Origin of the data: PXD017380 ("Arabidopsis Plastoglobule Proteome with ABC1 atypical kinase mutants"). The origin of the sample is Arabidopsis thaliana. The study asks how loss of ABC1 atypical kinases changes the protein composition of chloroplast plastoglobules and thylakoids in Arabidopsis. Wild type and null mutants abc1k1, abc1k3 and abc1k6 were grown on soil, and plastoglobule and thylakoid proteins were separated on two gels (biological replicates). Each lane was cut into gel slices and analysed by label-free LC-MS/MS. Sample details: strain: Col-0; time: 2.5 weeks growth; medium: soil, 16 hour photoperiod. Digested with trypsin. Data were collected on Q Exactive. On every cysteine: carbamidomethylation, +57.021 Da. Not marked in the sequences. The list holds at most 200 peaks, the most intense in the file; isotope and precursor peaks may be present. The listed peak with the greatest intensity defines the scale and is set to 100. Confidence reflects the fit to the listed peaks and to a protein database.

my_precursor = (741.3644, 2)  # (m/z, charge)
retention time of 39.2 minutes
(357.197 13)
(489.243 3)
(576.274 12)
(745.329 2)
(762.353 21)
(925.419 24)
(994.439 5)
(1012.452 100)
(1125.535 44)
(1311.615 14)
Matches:
1. GIWISYWSQADR 99%
Mods: none; Precursor error: +2.9 ppm; Matched intensity: 94%; Backbone bonds with an ion: 7 of 11; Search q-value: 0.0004; Measured neutral mass: 1480.714 Da; Order not shown by the fragments: G1-I2, Q9-R12
Identified fragments: 489.243 y4+, 576.274 y5+, 762.353 y6+, 925.419 y7+, 1012.452 y8+, 1125.535 y9+, 1311.615 y10+, 745.329 y6-NH3+, 994.439 y8-H2O+